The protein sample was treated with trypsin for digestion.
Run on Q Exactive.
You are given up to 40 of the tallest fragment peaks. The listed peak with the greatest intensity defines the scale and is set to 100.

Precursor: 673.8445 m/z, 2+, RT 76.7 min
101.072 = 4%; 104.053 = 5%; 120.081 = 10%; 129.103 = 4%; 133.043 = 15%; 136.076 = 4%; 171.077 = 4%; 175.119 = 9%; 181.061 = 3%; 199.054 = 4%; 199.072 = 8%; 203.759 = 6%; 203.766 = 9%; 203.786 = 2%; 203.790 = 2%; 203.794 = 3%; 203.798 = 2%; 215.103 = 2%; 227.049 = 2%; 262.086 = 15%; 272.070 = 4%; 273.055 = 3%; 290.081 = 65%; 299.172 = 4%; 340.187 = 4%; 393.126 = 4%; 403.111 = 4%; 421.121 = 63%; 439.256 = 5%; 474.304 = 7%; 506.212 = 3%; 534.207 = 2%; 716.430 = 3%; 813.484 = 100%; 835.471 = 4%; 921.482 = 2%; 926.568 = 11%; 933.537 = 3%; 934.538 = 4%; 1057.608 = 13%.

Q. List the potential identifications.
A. C(cam)EMIPLEVVTR [near certain]

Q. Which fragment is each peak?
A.
813.48 → y7
290.08 → b2
421.12 → b3
262.09 → a2
133.04 → a1
1057.61 → y9
926.57 → y8
175.12 → y1
474.30 → y4
104.05 → immonium M
439.26 → internal PLEV
393.13 → a3
340.19 → internal PLE
272.07 → b2-H2O
403.11 → b3-H2O
506.21 → a4
716.43 → y6
534.21 → b4

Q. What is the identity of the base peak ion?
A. It is y7 at m/z 813.484: the last 7 residues (PLEVVTR), charge 1+.

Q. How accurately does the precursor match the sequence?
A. Computed m/z 673.8440, giving +0.8 ppm error.